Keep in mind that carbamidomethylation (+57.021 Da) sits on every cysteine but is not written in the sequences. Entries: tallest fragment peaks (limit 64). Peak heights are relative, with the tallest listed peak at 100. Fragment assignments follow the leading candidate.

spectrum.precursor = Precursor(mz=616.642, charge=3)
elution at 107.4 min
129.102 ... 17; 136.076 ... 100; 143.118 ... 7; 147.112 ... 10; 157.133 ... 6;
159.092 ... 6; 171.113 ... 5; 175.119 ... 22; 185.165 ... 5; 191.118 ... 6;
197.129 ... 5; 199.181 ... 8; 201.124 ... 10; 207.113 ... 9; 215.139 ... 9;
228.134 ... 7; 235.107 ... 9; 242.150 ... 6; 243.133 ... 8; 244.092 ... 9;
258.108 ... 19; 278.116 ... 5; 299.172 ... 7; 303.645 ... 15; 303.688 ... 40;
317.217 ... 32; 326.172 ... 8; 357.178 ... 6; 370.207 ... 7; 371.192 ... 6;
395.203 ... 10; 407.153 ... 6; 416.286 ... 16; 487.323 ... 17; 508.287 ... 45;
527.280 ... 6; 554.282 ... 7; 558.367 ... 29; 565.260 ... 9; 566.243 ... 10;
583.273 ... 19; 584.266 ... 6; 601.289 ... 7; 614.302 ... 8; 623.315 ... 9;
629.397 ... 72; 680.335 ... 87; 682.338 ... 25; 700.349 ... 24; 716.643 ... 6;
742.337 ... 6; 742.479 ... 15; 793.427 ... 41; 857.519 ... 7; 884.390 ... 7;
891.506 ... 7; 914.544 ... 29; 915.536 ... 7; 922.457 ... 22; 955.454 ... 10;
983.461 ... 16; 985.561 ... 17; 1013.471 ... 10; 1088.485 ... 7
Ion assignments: 175.12 [y1 +R], 395.20 [y3 +YG], 508.29 [y4 +I], 623.32 [y5 +D], 680.34 [y6 +G], 793.43 [y7 +I], 922.46 [y8 +E], 742.34 [b6], 303.65 [y5-NH3(2+)], 299.17 [internal-NLA], 136.08 [Imm-Y]
Ranking:
1. YSTYNLALEIGDIYGR (99%)
PTMs: none | Share of listed intensity explained: 35% | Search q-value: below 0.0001 | Protein match: acylphosphatase (IGS65_000160, A0AAX1K2J9) | Residues: 19-34 | Protein's organism: Streptococcus mutans | Precursor neutral mass: 1846.904 Da | Stretches of unproven order: Y1-L6, A7-L8, Y14-G15
Probable co-eluting peptide: QEIETVYAGDIAAAVGLK (3+, m/z 616.66): 147.11 [y1], 258.11 [b2], 317.22 [y3], 371.19 [b3], 416.29 [y4], 487.32 [y5], 629.40 [y7], 700.35 [b6], 742.48 [y8], 985.56 [y11]

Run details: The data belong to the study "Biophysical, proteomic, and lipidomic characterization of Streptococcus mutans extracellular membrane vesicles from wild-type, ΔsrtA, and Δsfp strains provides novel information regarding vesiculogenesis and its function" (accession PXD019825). The sample derives from Streptococcus mutans serotype C. The sample: material: cytoplasmic membrane; medium: Terleckyj defined medium; genotype: wild type. The peptides come from proteins digested with trypsin. Measured on Q Exactive HF.